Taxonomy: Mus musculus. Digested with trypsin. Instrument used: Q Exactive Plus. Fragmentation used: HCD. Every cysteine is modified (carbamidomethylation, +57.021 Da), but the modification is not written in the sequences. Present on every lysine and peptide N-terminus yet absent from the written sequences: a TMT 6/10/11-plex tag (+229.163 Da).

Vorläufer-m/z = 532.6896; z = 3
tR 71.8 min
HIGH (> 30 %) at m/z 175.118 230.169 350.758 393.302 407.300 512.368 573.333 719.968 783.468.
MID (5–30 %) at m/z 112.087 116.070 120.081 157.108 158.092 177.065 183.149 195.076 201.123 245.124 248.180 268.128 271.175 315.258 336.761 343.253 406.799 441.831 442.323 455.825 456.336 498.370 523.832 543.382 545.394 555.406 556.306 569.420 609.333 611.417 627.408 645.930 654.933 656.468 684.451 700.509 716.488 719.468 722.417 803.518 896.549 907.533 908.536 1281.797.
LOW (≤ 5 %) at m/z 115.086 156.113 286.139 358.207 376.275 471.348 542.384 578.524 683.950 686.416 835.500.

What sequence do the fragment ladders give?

With a charge of 3+, the precursor at m/z 532.6896 amounts to 1595.047 Da as a neutral molecule.

The y-ion series, read from the C-terminus, with a start of 19.018 (water plus a proton):
y1 175.118: +156.100 = R
y? 573.333: +398.215 = unidentified residues
y? 686.416: +113.083 = L/I
y? 783.468: +97.052 = P
y? 896.549: +113.081 = L/I
MH+ minus the last y ion: 699.51 = perhaps K(+229.16) + L/I, after taking off the terminal +229.16 (order unknown)

b series read N-terminus first; origin at a proton (1.007):
b1 343.253: +342.246 = L/I with the terminal +229.16
b2 700.509: +357.256 = K(+229.16)

These singly charged ions give only part of the sequence: LKLPL[gap 398.215]R. L = Leu or Ile.

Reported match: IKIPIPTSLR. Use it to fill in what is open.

PTSL weighs 398.217, for the gap of 398.215.
Total: 1595.054 Da calculated, 1595.047 Da from the precursor.

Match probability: 99%
Matched peaks:
y1+: 175.118
y5+: 573.333
y6+: 686.416
y7+: 783.468
y8+: 896.549
y9++: 627.408
b1+: 343.253
b2+: 700.509
b2++: 350.758
b3++: 407.300
b4++: 455.825
b5++: 512.368
b7++: 611.417
b8++: 654.933
y1-H2O+: 157.108
y1-NH3+: 158.092
y2-NH3+: 271.175
y3-NH3+: 358.207
y5-NH3+: 556.306
b8-H2O++: 645.930
a1+: 315.258
SL internal: 201.123
PTS-H2O internal: 268.128
PTS internal: 286.139
KI internal: 471.348
immonium R-NH3: 112.087
tag ion: 230.169